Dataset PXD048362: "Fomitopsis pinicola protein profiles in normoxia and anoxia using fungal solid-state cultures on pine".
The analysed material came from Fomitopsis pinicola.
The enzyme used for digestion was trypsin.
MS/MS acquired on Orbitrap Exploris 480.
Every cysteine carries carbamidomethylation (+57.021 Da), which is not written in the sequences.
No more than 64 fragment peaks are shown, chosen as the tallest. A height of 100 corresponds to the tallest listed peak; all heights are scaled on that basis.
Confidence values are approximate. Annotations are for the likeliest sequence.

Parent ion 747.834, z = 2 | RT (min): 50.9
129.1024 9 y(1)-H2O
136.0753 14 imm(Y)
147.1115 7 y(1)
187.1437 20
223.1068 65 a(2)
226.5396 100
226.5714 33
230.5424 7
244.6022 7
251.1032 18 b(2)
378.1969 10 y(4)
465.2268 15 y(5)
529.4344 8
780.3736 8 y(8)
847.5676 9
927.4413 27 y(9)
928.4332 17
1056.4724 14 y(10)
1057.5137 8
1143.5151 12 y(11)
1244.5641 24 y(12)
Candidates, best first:
#1 SYTSEFDSLSGSSK, 0.99
Modified residues: none | Molecular formula: C63H95N15O27 | Matched intensity: 52% | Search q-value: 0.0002 | Protein match: Translation elongation factor EF1B beta/delta subunit guanine nucleotide exchange domain-containing protein (FOMPIDRAFT_1024476, S8E160) | Position in protein: 55-68 | Observed mass: 1493.653 Da